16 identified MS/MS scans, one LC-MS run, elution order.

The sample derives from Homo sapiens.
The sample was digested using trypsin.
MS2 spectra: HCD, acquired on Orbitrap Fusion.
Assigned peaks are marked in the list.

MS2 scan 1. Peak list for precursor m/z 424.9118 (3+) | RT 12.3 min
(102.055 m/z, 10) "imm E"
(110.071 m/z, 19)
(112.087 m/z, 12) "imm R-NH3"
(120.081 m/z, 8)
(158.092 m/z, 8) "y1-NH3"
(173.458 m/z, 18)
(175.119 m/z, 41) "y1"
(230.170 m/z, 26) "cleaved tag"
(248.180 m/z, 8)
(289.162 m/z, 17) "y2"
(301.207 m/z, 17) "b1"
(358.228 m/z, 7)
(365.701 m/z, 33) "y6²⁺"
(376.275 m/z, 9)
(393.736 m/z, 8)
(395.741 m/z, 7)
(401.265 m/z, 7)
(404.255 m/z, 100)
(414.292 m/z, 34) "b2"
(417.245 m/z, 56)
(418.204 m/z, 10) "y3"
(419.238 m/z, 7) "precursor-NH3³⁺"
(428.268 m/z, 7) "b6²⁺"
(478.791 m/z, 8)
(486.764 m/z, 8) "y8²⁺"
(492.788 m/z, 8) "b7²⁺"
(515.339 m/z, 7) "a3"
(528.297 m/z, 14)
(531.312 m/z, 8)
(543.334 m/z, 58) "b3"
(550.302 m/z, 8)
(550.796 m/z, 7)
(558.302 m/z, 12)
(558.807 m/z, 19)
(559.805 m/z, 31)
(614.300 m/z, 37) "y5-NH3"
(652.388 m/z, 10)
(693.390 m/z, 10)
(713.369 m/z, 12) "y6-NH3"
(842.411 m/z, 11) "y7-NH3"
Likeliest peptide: (+229.16)-AIEVGRENR
Confidence: confident, 99%
Error: -1.0 ppm
Explained intensity: 49%
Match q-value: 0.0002
From protein: Stress-induced-phosphoprotein 1 (STIP1, P31948)

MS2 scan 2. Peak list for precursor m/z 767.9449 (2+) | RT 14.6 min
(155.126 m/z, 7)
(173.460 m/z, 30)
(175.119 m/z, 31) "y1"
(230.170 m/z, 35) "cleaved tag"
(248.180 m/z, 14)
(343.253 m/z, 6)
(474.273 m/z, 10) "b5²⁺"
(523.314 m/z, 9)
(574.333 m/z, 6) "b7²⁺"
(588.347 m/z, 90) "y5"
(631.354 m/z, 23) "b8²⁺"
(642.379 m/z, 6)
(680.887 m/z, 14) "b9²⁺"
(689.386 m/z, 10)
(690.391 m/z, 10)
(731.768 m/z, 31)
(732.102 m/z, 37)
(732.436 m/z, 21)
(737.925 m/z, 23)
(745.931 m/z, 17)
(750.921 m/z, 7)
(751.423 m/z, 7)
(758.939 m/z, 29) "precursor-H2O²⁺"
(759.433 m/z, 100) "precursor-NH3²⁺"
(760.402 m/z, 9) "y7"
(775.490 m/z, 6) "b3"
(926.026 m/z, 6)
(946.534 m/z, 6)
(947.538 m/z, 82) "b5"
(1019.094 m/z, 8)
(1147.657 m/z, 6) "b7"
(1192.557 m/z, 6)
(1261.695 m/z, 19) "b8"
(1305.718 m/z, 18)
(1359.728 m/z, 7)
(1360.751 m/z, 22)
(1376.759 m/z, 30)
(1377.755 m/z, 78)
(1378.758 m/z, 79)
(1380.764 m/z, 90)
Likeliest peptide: (+229.16)-GMK(+229.16)GDTVNVR
Confidence: confident, 99%
Error: +3.2 ppm
Explained intensity: 44%
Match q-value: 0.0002
From protein: Outer dense fiber protein 2 (ODF2, Q5BJF6)

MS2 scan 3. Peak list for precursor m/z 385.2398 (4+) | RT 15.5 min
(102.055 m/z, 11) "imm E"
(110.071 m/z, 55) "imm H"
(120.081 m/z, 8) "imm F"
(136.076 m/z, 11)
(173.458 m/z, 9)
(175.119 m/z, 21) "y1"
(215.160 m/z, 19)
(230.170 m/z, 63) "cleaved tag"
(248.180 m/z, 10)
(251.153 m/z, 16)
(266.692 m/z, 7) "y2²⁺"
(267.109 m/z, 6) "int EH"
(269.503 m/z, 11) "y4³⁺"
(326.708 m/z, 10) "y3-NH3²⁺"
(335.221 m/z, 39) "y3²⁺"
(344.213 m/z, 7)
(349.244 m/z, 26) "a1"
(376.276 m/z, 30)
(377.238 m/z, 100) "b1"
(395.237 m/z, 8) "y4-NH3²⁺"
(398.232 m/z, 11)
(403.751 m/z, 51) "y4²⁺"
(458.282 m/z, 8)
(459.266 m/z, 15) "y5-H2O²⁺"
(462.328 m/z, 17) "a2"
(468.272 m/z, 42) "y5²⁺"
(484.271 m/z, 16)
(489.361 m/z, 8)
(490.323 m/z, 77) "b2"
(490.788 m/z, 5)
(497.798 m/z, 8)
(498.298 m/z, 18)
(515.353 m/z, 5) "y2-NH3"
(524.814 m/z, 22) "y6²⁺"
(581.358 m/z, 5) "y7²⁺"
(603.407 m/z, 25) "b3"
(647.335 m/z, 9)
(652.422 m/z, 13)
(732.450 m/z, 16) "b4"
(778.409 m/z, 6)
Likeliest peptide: (+229.16)-FLLEHHK(+229.16)R
Confidence: confident, 99%
Error: +0.4 ppm
Explained intensity: 76%
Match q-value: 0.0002
From protein: DCN1-like protein 1 (DCUN1D1, Q96GG9)

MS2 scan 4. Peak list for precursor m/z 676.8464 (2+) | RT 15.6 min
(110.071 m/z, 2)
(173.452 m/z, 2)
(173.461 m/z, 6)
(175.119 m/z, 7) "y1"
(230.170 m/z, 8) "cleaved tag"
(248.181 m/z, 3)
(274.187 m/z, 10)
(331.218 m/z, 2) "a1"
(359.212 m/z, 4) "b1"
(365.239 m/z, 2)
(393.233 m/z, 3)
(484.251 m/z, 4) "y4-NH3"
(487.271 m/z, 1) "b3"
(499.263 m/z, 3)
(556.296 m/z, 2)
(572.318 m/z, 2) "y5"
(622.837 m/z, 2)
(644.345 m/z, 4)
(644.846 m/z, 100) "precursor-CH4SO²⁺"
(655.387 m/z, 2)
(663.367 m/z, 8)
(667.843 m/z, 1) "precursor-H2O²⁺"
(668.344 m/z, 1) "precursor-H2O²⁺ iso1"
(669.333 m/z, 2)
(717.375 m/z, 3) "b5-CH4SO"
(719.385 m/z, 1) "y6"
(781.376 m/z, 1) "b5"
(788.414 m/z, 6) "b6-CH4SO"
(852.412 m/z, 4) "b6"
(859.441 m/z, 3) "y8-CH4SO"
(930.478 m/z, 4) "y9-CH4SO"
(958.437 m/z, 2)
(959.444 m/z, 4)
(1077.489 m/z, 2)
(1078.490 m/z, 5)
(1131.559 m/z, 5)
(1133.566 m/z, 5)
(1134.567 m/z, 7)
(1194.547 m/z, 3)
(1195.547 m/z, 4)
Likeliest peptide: (+229.16)-EAGM(+15.99)FAPTQR
Confidence: probable, 90%
Error: +1.9 ppm
Explained intensity: 64%
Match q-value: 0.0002
From protein: Choline-phosphate cytidylyltransferase A (PCYT1A, P49585)

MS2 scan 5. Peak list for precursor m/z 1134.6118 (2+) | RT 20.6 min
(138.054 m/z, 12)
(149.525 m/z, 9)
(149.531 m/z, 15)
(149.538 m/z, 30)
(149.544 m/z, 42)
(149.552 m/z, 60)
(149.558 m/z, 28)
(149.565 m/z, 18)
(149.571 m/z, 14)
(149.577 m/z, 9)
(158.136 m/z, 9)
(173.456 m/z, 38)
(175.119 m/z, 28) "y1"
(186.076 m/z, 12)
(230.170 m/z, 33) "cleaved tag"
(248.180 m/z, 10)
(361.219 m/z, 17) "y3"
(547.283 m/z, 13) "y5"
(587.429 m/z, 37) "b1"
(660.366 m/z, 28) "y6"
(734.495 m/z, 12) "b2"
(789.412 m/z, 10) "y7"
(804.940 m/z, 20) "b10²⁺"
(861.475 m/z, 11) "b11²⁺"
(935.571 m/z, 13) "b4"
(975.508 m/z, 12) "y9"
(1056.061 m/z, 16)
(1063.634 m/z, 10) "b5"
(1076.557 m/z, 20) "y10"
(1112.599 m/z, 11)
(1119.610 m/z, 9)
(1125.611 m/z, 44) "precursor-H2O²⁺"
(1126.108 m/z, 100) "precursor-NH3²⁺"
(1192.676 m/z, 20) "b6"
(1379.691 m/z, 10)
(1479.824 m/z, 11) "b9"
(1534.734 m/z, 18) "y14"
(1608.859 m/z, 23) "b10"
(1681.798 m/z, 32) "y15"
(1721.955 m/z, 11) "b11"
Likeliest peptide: (+229.16)-K(+229.16)FSNQETSVEIGESVR
Confidence: confident, 99%
Error: -3.2 ppm
Explained intensity: 60%
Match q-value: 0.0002
From protein: Ribose-phosphate pyrophosphokinase 2 (PRPS2, P11908)

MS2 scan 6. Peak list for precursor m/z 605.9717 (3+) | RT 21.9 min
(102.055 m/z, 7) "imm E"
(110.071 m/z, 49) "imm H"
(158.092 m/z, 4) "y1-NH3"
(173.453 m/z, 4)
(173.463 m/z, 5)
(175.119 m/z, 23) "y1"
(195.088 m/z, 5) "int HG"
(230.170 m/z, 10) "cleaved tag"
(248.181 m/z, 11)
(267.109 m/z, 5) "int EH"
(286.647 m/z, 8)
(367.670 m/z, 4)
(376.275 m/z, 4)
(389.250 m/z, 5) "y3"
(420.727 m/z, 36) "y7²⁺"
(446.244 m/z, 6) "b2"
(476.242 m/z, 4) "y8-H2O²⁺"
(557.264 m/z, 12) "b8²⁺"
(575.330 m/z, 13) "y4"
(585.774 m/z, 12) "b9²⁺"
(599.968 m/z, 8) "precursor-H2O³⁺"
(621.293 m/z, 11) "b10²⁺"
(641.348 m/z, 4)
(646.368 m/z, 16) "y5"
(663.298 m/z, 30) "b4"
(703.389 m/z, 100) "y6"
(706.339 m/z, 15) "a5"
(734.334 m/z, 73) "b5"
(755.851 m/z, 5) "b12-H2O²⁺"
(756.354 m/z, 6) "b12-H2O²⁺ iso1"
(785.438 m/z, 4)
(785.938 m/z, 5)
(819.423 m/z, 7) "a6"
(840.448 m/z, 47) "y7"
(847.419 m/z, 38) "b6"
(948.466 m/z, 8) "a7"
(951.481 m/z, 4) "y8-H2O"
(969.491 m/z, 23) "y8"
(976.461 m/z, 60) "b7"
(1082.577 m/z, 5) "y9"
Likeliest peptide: (+229.16)-SEC(+57.02)GALEHGAWTLR
Confidence: confident, 99%
Error: -0.2 ppm
Explained intensity: 93%
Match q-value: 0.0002

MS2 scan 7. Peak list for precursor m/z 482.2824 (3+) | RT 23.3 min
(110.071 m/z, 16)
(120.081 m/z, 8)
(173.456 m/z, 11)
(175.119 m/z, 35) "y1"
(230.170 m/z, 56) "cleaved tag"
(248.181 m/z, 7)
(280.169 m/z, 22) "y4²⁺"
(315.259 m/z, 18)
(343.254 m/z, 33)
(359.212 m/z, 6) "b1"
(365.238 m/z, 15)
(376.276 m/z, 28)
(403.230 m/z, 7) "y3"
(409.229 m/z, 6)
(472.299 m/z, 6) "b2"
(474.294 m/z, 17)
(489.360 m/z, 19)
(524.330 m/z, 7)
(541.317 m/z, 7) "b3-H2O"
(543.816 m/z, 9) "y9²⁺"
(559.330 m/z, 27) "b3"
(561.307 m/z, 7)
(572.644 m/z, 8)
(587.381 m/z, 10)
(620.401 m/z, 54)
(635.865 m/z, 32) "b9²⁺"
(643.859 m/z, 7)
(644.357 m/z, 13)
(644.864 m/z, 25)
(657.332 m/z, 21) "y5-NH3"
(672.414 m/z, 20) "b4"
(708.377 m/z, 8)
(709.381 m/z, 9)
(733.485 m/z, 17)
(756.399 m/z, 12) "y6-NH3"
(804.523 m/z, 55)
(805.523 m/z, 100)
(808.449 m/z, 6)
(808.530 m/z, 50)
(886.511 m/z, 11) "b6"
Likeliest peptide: (+229.16)-ELSLVDRLDR
Confidence: confident, 99%
Error: +0.4 ppm
Explained intensity: 33%
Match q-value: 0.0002
From protein: Centrosome-associated protein ALMS1 (ALMS1, Q8TCU4)

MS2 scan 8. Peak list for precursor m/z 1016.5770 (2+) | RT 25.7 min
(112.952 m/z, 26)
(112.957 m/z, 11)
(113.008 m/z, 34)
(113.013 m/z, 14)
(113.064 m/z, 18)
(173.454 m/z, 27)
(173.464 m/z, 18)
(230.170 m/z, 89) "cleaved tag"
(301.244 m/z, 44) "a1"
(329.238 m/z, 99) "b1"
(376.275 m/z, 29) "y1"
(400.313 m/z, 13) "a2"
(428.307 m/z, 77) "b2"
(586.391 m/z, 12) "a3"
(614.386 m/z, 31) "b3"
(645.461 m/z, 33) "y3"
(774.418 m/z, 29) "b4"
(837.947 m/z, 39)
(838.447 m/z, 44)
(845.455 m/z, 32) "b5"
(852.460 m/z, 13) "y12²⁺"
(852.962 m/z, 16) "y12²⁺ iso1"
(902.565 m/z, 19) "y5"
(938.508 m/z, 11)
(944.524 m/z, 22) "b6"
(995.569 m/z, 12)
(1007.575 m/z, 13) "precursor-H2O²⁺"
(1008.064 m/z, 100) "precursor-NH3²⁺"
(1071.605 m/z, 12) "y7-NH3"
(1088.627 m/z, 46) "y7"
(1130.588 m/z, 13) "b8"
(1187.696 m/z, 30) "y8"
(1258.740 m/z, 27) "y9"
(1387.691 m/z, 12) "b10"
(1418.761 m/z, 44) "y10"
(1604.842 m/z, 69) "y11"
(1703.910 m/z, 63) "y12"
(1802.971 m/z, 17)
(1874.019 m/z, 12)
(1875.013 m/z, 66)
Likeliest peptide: (+229.16)-VVWC(+57.02)AVGEQELRK(+229.16)
Confidence: confident, 99%
Error: +2.6 ppm
Explained intensity: 74%
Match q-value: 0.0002
From protein: Lactotransferrin (LTF, P02788)

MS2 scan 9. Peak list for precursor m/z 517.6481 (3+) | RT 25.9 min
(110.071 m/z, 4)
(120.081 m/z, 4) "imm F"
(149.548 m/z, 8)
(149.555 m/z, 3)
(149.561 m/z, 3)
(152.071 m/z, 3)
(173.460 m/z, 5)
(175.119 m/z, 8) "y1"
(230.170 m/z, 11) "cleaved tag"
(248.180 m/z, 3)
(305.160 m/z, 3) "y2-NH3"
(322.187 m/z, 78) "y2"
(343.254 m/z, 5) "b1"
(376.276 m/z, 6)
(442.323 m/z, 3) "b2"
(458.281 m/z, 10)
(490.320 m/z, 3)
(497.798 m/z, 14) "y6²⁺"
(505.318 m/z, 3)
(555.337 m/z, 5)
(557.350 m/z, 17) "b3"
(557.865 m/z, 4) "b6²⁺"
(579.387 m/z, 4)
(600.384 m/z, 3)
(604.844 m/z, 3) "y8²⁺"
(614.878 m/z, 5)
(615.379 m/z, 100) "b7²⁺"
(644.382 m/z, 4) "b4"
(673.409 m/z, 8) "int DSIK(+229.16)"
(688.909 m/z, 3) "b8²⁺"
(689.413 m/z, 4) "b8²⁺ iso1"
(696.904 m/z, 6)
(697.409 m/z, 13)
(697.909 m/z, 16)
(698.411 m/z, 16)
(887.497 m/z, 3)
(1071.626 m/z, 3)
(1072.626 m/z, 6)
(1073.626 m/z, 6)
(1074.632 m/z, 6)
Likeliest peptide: (+229.16)-LVDSIK(+229.16)DFR
Confidence: confident, 99%
Error: -0.6 ppm
Explained intensity: 66%
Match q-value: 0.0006
From protein: Cytoplasmic dynein 2 heavy chain 1 (DYNC2H1, Q8NCM8)

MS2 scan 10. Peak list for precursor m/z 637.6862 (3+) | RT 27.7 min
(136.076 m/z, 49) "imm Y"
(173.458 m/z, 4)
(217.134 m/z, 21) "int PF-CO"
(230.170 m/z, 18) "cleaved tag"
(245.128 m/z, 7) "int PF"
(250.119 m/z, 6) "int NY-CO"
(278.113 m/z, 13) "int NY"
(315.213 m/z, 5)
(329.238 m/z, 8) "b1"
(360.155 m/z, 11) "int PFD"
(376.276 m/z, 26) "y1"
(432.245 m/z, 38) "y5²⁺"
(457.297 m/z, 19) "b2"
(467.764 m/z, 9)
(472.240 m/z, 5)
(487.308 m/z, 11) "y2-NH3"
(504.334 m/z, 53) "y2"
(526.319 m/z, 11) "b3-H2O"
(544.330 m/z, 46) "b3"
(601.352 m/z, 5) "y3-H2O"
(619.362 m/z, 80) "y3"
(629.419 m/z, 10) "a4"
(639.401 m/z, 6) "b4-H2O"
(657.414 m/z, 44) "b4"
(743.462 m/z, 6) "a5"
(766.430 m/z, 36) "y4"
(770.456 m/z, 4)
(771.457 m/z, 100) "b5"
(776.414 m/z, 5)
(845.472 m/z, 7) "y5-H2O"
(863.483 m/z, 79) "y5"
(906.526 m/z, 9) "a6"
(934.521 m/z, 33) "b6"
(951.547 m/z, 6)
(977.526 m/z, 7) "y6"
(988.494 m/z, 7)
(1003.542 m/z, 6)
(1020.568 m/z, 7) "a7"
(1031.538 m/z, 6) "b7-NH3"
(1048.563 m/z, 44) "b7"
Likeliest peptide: (+229.16)-VQSINYNPFDQK(+229.16)
Confidence: confident, 99%
Error: +3.4 ppm
Explained intensity: 94%
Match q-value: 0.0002
From protein: Olfactomedin-4 (OLFM4, Q6UX06)

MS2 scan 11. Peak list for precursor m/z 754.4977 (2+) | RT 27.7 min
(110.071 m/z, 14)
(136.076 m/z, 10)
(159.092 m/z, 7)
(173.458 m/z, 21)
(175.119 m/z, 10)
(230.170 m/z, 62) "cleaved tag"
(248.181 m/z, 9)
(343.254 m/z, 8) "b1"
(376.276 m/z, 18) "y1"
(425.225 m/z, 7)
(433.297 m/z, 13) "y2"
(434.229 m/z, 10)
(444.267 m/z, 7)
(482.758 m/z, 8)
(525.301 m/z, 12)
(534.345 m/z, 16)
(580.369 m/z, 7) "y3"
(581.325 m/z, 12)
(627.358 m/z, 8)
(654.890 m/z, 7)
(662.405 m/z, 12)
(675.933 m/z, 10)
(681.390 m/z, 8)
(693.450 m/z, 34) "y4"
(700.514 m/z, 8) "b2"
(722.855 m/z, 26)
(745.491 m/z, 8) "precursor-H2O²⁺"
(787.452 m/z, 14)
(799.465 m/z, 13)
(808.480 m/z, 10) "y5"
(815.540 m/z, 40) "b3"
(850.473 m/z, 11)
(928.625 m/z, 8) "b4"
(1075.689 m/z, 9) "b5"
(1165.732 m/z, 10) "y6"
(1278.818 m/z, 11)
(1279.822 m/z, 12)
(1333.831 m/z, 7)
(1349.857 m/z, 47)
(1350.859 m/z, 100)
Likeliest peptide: (+229.16)-LK(+229.16)DLFGK(+229.16)
Confidence: confident, 99%
Error: +4.4 ppm
Explained intensity: 35%
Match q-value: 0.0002

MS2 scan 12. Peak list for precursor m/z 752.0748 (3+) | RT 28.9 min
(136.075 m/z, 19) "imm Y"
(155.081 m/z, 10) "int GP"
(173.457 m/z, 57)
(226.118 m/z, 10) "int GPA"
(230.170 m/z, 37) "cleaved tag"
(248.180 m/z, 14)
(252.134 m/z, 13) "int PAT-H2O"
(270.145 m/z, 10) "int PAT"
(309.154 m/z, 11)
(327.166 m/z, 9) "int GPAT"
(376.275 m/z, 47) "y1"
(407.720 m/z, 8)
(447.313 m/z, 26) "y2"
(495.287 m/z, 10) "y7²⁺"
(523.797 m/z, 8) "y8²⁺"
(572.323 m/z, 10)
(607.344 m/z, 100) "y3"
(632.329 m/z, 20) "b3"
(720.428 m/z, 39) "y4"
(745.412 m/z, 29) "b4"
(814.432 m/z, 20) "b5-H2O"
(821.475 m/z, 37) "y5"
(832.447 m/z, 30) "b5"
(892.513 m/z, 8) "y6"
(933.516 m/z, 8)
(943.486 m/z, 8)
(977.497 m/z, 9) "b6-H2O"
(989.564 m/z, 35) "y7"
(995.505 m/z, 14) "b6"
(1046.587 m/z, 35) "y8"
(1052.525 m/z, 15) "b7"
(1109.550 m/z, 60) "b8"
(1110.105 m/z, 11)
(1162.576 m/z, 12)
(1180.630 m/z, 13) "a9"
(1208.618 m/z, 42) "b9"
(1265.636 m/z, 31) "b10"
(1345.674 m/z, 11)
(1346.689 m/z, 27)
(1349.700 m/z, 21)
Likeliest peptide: (+229.16)-ELC(+57.02)ISYGGVGPATIC(+57.02)AK(+229.16)
Confidence: confident, 99%
Error: +5.4 ppm
Explained intensity: 79%
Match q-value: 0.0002
From protein: Aldehyde oxidase (AOX1, Q06278)

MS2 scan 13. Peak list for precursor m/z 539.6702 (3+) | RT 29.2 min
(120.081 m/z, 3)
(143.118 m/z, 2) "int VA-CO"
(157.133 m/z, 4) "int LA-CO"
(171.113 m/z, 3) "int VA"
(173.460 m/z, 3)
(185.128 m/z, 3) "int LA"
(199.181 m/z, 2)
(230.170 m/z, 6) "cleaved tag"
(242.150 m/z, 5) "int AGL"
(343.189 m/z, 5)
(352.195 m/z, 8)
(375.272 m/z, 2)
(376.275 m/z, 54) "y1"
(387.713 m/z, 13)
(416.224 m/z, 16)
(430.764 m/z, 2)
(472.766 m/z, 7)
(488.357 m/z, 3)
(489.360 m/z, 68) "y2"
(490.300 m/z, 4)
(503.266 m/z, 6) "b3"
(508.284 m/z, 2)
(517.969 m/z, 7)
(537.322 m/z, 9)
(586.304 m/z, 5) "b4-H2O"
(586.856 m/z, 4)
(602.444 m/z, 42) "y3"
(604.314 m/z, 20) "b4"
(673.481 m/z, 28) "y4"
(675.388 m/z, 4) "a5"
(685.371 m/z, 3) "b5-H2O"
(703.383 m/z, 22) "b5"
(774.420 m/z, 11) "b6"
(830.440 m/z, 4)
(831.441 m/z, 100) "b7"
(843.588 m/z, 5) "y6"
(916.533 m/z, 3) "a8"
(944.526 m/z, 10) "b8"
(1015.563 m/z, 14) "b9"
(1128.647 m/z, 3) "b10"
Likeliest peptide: (+229.16)-GTDTVAGLALIK(+229.16)
Confidence: confident, 99%
Error: -1.7 ppm
Explained intensity: 81%
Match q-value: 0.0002
From protein: Nicotinamide phosphoribosyltransferase (NAMPT, P43490)

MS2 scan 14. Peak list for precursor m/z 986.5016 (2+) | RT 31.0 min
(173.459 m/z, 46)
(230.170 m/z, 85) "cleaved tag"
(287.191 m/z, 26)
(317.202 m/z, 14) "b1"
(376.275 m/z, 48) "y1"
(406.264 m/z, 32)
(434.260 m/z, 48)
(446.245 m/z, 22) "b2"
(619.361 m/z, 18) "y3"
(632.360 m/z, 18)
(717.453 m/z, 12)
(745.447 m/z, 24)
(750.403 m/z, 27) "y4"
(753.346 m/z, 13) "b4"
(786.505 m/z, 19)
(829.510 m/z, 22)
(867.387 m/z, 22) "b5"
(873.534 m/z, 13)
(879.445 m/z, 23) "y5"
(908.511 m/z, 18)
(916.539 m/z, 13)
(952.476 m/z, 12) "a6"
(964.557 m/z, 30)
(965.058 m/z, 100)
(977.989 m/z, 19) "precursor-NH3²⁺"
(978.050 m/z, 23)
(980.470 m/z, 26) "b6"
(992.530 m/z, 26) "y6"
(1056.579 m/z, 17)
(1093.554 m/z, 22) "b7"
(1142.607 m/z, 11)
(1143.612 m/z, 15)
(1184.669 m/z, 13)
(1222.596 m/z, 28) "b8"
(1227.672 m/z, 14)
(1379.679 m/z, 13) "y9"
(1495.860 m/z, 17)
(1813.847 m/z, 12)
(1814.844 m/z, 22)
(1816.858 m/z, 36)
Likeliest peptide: (+229.16)-SEFC(+57.02)NLLEMNEK(+229.16)
Confidence: confident, 99%
Error: +2.0 ppm
Explained intensity: 41%
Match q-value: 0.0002
From protein: Cilia- and flagella-associated protein 44 (CFAP44, Q96MT7)

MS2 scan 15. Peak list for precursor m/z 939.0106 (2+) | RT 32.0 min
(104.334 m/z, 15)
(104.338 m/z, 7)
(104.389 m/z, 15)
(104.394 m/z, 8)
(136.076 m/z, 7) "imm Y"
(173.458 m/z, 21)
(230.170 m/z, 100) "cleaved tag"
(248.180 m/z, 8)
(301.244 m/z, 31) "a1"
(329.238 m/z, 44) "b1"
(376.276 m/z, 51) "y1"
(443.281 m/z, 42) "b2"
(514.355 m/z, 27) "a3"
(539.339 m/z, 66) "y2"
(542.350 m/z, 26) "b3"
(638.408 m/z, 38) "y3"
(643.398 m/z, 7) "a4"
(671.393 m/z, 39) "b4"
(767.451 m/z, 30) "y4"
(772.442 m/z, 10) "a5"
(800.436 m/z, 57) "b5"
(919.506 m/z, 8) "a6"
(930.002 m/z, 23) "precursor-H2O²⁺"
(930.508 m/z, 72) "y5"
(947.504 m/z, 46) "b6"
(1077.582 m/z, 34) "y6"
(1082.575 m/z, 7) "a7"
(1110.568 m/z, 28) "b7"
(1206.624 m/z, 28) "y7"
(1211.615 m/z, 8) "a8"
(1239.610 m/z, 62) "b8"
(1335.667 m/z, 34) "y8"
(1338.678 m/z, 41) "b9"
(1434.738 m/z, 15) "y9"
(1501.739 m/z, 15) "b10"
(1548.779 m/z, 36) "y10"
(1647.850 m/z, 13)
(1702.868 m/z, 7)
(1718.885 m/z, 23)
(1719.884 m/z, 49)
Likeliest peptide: (+229.16)-VNVEEFYEVYK(+229.16)
Confidence: confident, 99%
Error: +2.3 ppm
Explained intensity: 86%
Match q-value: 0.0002
From protein: Nucleoside diphosphate kinase homolog 7 (NME7, Q9Y5B8)

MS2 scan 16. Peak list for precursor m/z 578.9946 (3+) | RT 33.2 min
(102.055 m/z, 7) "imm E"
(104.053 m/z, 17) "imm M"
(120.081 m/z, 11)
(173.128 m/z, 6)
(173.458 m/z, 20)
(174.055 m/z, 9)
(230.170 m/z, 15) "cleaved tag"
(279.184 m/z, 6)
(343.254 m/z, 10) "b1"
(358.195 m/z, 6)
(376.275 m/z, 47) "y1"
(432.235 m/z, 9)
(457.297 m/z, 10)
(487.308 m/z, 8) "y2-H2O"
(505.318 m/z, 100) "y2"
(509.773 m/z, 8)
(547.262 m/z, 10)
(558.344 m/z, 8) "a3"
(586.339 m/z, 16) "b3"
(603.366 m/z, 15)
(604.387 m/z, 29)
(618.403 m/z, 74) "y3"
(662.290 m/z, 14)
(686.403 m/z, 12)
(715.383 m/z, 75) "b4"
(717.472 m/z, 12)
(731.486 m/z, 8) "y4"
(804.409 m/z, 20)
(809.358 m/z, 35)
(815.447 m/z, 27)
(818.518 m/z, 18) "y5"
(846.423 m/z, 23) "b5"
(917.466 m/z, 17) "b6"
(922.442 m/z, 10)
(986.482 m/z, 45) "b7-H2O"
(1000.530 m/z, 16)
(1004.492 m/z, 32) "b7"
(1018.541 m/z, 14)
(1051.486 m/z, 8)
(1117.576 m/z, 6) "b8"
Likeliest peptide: (+229.16)-LENEMASILEK(+229.16)
Confidence: confident, 98%
Error: -1.1 ppm
Explained intensity: 63%
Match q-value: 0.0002
From protein: Coiled-coil domain-containing protein 39 (CCDC39, Q9UFE4)
Likely also present: (+229.16)-LNTQEIFDDWAR [z=3] - y3 432.235, b2 457.297, y4 547.262, y5 662.290, b4 686.403, y6 809.358, b5 815.447, y7 922.442, y8 1051.486